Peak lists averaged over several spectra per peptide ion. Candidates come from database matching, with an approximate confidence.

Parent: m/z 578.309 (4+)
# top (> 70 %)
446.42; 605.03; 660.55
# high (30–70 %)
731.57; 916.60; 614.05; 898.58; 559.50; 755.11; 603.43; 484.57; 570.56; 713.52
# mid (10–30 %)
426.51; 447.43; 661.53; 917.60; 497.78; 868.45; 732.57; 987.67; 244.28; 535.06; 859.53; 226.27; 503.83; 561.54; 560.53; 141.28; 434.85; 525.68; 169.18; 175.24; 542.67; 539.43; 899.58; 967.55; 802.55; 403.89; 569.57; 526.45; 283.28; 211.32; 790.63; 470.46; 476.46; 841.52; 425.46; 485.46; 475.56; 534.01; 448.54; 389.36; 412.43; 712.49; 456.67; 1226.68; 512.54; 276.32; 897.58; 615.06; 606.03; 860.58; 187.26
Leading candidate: RKPDENGAVTASPAGGAATLGLTR
Est. probability: 99%
Mods: none | Molecular formula: C96H164N32O34 | Theoretical neutral mass: 2309.2088 Da | Share of listed intensity explained: 64% | Cleavages seen: 16 of 23
Matched peaks: y1 175.24, y2 276.32, y3 389.36, b8^2 434.85, y4 446.42, y4 iso1 447.43, b9^2 484.57, b10^2 535.06, y5 559.50, y5 iso1 560.53, b11^2 570.56, b12-H2O^2 605.03, b12^2 614.05, y6 660.55, y6 iso1 661.53, a6 712.49, y7 731.57, y7 iso1 732.57, b16^2 755.11, b17^2 790.63, y8 802.55, y9 859.53, y9 iso1 860.58, b8 868.45, y10-H2O or y20-H2O^2 898.58, y10 916.60, y10 iso1 917.60, b9 967.55, y11 987.67, b12 1226.68

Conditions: The biological source of the sample is Zea mays. Dissociation method: HCD. Fragments were measured at unit resolution, so match them within 0.5 m/z.